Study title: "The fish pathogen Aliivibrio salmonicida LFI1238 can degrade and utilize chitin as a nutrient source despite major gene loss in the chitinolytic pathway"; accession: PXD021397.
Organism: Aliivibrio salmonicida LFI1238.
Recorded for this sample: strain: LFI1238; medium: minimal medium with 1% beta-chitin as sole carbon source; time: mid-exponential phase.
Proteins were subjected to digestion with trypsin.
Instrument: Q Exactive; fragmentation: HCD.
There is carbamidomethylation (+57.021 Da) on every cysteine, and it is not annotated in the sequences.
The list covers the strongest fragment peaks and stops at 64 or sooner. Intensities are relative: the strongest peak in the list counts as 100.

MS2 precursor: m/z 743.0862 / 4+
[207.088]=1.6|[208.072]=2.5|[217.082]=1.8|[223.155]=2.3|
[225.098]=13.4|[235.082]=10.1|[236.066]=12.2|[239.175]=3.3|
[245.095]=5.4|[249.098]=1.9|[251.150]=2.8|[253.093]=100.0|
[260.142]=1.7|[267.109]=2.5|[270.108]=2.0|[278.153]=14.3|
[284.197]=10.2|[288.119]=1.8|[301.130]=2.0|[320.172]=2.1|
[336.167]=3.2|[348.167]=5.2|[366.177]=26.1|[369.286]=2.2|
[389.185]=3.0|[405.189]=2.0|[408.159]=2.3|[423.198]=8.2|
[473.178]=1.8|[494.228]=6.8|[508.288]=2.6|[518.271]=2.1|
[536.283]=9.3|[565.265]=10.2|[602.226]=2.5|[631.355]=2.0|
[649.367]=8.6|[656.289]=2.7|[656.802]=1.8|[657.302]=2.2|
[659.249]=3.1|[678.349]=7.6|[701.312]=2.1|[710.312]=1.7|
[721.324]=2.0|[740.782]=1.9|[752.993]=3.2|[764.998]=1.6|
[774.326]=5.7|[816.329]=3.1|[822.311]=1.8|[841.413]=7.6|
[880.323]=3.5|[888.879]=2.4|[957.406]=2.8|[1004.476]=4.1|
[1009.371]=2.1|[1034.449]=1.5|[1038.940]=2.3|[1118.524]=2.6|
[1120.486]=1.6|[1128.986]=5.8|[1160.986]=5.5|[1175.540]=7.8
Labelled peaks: 278.153 = y2, 494.228 = y4, 565.265 = y5, 678.349 = y6, 841.413 = y7, 1004.476 = y8, 1118.524 = y9, 1175.540 = y10, 656.802 = y11^2+, 721.324 = y12^2+, 888.879 = y15^2+, 957.406 = y16^2+, 1038.940 = y17^2+, 1160.986 = y19^2+, 774.326 = y19^3+, 253.093 = b2, 366.177 = b3, 423.198 = b4, 536.283 = b5, 649.367 = b6, 710.312 = b18^3+, 260.142 = y2-H2O, 389.185 = y3-H2O, 1128.986 = y19-CH4SO^2+, 235.082 = b2-H2O, 348.167 = b3-H2O, 405.189 = b4-H2O, 518.271 = b5-H2O, 631.355 = b6-H2O, 225.098 = a2, 508.288 = a5, 217.082 = internal-SE, 223.155 = internal-HI-CO, 245.095 = internal-PM[+15.9949], 249.098 = internal-EH-H2O, 251.150 = internal-HI, 267.109 = internal-EH, 270.108 = internal-ASE-H2O, 284.197 = internal-IGI, 288.119 = internal-ASE, 301.130 = internal-YH, 408.159 = internal-PM[+15.9949]Y, 473.178 = internal-HGYD, 657.302 = y11^2+ iso1
Top hit: DHIGIIPM[+15.9949]YHGYDEHGNYYIASEMK [secure]
Modified residues: oxidation on M8
Molecular formula: C133H189N33O41S2
Theoretical neutral mass: 2968.3160 Da
Error: -0.1 ppm
Bonds covered: 18 of 24
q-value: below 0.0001
Taxon: Aliivibrio salmonicida
Observed mass: 2968.316 Da
Stretches of unproven order: D1-H2, P7-M8, G11-D13, S22-E23, M24-K25